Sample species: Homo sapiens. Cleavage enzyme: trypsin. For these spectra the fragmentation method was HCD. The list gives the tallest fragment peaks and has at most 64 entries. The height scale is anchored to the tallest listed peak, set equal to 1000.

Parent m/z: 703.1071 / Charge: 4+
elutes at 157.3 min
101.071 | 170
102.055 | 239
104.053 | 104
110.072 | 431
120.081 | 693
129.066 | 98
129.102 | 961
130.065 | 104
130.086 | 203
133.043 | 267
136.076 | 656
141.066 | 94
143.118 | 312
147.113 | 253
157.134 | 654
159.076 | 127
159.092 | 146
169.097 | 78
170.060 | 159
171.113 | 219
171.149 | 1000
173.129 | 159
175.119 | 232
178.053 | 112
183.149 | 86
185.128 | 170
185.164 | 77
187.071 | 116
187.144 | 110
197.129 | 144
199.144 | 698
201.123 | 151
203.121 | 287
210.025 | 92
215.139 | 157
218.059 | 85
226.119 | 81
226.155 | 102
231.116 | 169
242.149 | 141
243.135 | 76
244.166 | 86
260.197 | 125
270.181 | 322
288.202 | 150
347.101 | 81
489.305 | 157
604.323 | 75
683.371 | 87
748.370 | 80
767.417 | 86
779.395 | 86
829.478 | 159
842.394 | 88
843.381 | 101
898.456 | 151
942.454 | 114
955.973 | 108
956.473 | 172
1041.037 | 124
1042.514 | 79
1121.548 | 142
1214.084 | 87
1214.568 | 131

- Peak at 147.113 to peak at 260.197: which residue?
  Gap: 113.084 | Match: leucine or isoleucine (L/I) | Residue mass: 113.084

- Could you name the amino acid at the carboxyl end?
  Lysine (K).

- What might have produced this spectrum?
  VVAIGEC[+57.0215]GLDFDRLQFC[+57.0215]PKDTQLK
Conf.: 99%

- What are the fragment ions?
  m/z 101.071: Imm-Q
m/z 102.055: Imm-E
m/z 120.081: Imm-F
m/z 129.102: y1-H2O
m/z 130.086: y1-NH3
m/z 133.043: Imm-C(cam)
m/z 147.113: y1
m/z 171.149: a2
m/z 199.144: b2
m/z 242.149: internal-AIG
m/z 260.197: y2
m/z 270.181: b3
m/z 347.101: internal-GEC[+57.0215]
m/z 489.305: y4
m/z 604.323: y5
m/z 683.371: internal-PKDTQL
m/z 767.417: y12++
m/z 829.478: y7
m/z 898.456: y14++
m/z 955.973: y15++
m/z 956.473: y15++ isotope
m/z 1041.037: y17++
m/z 1214.084: y20++

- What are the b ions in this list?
  b2 and b3.

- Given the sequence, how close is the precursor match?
  A theoretical m/z of 703.1057 puts the error at +1.9 ppm.

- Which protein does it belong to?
  Deoxyribonuclease TATDN1 (TATDN1, Q6P1N9), residues 107 to 130.